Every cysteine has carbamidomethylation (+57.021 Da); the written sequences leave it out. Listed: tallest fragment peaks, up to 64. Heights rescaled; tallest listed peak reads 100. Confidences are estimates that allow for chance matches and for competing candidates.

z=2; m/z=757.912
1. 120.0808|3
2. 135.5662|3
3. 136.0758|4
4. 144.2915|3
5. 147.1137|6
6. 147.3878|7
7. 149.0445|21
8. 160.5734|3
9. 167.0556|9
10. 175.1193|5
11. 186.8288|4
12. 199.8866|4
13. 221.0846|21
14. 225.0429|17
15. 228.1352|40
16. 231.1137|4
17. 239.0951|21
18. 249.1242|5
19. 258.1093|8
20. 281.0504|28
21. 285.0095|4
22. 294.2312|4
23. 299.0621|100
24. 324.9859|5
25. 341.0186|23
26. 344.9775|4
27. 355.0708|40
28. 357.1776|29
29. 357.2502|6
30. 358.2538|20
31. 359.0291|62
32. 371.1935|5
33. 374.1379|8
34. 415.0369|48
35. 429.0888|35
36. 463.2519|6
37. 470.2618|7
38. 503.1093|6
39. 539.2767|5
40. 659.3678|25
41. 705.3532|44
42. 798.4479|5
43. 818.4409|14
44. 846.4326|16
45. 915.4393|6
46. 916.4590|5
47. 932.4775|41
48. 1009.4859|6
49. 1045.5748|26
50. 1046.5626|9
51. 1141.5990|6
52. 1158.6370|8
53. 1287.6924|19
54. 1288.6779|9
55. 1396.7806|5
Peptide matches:
* VQELINLGANTNTK	99%
Modified residues: none | Chemical formula: C64H111N19O23 | Share of listed intensity explained: 28% | Bonds covered: 8 of 13 | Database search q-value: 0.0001 | Protein: BRCA1-associated RING domain protein 1-like (LOC113492382, A0A7E5VBK3) | Protein's organism: Trichoplusia ni | Measured neutral mass: 1513.809 Da | Stretches of unproven order: V1-Q2, G8-N10, T11-T13
Matched peaks: y1 (147.11), y4 (463.25), y7 (705.35), y8 (818.44), y9 (932.48), y10 (1045.57), y11 (1158.64), y12 (1287.69), b2 (228.14), b3 (357.18), b4 (470.26), int QEL (371.19)

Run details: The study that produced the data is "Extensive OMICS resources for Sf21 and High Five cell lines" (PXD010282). Species in the dataset: Spodoptera frugiperda and Trichoplusia ni. Sample conditions: strain: High Five; material: cells; extract: tryptic peptides, high pH reversed-phase prefractionated; method: MaxQuant Andromeda peak list, HCD FTMS. Proteins were proteolysed with trypsin. The software merged each recognised isotope cluster into one peak at charge 1.